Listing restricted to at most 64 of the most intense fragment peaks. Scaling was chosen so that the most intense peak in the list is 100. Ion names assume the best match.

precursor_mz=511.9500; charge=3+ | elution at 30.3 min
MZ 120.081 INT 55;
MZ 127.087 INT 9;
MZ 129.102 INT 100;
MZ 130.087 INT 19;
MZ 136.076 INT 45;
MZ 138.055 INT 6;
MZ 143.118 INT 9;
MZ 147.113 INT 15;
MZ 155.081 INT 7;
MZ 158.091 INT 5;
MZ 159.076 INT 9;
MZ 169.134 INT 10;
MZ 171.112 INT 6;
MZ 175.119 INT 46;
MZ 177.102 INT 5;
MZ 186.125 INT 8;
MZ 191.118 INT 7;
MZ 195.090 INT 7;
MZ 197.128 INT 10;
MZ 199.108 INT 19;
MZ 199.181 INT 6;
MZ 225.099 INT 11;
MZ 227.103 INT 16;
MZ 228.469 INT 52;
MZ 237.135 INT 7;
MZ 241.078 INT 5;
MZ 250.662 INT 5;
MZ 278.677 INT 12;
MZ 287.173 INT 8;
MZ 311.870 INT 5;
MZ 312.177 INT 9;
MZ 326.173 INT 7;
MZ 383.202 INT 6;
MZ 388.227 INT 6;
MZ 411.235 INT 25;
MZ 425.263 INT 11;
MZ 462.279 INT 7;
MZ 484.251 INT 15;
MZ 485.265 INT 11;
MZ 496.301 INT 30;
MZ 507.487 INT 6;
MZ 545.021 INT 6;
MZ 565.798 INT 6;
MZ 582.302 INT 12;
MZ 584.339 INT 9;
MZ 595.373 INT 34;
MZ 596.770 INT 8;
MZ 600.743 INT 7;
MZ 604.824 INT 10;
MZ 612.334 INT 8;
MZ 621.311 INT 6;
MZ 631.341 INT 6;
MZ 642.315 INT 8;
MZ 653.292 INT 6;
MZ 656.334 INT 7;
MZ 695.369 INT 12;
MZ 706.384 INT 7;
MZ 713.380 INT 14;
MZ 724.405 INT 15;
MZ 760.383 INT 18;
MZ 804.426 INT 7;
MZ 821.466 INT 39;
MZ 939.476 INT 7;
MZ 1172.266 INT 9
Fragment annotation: 158.091 y1-NH3; 159.076 b2; 175.119 y1; 287.173 b3; 312.177 y2; 326.173 int(PVE); 411.235 y7^2; 425.263 y3; 485.265 b5; 496.301 y4; 584.339 b6; 595.373 y5; 695.369 b7-H2O; 713.380 b7; 724.405 y6; 804.426 y7-NH3; 821.466 y7; 939.476 b9
Matches:
#1 TGKTPVEPEVAIHR | firm
Modifications: none | Monoisotopic mass: 1532.8311 Da | Error: -1.9 ppm | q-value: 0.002 | Taxon: Homo sapiens

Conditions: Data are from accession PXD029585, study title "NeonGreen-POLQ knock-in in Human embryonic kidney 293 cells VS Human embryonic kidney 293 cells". Organism of origin: Homo sapiens. Proteolytic enzyme: trypsin. Acquired on Orbitrap Exploris 480 with HCD.